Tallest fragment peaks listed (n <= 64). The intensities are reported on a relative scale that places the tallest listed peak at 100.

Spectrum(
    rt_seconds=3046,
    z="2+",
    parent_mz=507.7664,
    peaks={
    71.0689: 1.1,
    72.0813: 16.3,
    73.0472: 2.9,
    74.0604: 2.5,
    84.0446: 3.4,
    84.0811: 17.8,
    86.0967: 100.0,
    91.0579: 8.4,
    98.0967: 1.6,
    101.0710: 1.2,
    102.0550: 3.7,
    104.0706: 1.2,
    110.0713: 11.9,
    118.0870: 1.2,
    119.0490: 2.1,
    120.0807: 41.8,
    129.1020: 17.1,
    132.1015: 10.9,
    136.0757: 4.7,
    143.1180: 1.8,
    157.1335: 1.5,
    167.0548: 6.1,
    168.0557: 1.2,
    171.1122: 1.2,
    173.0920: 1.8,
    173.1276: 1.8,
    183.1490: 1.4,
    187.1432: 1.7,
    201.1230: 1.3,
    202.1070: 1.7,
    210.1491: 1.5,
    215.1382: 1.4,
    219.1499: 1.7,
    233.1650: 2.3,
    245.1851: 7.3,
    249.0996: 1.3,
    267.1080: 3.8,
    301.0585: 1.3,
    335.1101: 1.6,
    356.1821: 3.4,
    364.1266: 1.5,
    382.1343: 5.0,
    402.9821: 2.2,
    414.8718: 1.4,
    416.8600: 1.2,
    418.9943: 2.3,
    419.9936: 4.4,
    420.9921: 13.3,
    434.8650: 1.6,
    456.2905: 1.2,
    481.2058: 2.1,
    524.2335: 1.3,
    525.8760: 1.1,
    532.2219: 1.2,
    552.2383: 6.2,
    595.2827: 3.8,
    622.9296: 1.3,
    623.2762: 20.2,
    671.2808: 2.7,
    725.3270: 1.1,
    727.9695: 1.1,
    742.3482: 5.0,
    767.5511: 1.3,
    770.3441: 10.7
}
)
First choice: HEDVAAFLL - firm, 99%
Modifications: none
Mass error: +0.1 ppm
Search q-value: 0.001
Observed mass: 1013.518 Da
Order not shown by the fragments: H1-E2
Ion assignments:
72.08: immonium V
84.04: immonium E-H2O
86.10: immonium L/I
102.06: immonium E
110.07: immonium H
120.08: immonium F
132.10: y1
143.12: int. VA-CO
171.11: int. VA
245.19: y2
249.10: b2-H2O
267.11: b2
364.13: b3-H2O
382.13: b3
481.21: b4
552.24: b5
595.28: a6
623.28: b6
742.35: a7
770.34: b7

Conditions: The sample originates from Homo sapiens. No protease digestion was performed before the peptides were measured. Instrument for these spectra: Q Exactive HF.